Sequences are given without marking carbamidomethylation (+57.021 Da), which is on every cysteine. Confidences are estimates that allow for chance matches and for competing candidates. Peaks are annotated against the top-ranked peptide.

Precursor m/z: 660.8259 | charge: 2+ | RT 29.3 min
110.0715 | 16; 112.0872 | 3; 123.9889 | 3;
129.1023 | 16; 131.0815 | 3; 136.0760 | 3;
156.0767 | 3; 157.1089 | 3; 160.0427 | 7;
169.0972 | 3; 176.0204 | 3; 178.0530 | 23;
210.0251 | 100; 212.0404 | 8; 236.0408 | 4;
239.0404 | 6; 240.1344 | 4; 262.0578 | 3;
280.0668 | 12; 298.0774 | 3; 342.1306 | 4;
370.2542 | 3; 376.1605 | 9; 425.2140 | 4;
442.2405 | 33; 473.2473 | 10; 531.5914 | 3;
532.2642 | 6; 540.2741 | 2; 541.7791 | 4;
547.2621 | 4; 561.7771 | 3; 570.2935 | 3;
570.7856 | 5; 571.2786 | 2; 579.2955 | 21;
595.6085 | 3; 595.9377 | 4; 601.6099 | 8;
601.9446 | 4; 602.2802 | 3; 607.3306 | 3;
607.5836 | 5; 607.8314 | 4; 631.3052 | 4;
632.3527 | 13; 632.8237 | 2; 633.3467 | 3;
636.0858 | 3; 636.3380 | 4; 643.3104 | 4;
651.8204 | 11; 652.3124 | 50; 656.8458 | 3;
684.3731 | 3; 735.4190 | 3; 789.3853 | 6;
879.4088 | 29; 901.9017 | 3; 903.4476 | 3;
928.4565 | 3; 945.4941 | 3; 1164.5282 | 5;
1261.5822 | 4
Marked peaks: 376.16 -> y3, 532.26 -> y4, 879.41 -> y7, 547.26 -> y9^2, 1164.53 -> y10, 442.24 -> b4, 789.39 -> b7, 945.49 -> b8, 473.25 -> b8^2, 541.78 -> b9^2, 570.29 -> b10^2, 425.21 -> b4-NH3, 643.31 -> b6-NH3, 928.46 -> b8-NH3, 561.78 -> b10-NH3^2, 651.82 -> precursor-H2O^2, 652.31 -> precursor-NH3^2, 110.07 -> imm. H, 112.09 -> imm. R-NH3, 136.08 -> imm. Y
Best hit: RAVDFAERHGY
Certainty: firm
PTMs: none
Intensity explained: 39%
Bonds covered: 7 of 10
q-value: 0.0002
Species: Homo sapiens
Measured neutral mass: 1319.637 Da
Order not fixed by the main ion series: V3-D4, F5-E7

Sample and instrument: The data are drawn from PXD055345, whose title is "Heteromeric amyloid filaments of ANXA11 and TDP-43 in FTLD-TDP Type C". Derived from Homo sapiens. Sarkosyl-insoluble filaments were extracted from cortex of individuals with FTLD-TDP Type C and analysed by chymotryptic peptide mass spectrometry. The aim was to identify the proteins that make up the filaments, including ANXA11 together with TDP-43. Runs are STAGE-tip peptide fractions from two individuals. Conditions of this sample: material: prefrontal cortex, sarkosyl-insoluble filament extract; clinical group: FTLD-TDP type C; extract: sarkosyl-insoluble, chymotrypsin digest; fraction: 2. Proteins were subjected to digestion with chymotrypsin. Fragmentation: HCD; instrument: Q Exactive Plus.